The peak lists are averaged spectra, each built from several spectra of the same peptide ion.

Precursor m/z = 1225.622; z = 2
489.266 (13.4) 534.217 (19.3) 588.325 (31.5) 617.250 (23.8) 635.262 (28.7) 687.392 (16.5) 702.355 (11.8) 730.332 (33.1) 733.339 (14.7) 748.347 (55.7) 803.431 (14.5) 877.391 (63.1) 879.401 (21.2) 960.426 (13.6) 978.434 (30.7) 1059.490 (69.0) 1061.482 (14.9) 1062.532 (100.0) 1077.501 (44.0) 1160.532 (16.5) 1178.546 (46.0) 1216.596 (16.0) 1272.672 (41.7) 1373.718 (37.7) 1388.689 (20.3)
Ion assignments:
y4: 489.27
y5 +V: 588.33
y6 +V: 687.39
y9 +PYD: 1062.53
y11 +PI: 1272.67
y12 +T: 1373.72
b5: 534.22
b6 +T: 635.26
b7 +I: 748.35
b8 +E: 877.39
b9 +T: 978.43
b10 +V: 1077.50
b11 +T: 1178.55
b13 +PI: 1388.69
b6-H2O: 617.25
b7-H2O: 730.33
b9-H2O: 960.43
b10-H2O: 1059.49
b11-H2O: 1160.53
p-H2O 2+: 1216.60
Top hit: M[+15.9949]VEGTTIETVTPIPYDVVNDLK
Certainty: 0.99
Alternatives: none in contention
Elemental formula: C108H176N24O38S
Explained intensity: 90%
Residues the ladder does not order: M1-T5, P12-I13, P14-D16, N19-K22

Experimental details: In terms of species, the sample is from Zea mays. Fragmented by CID.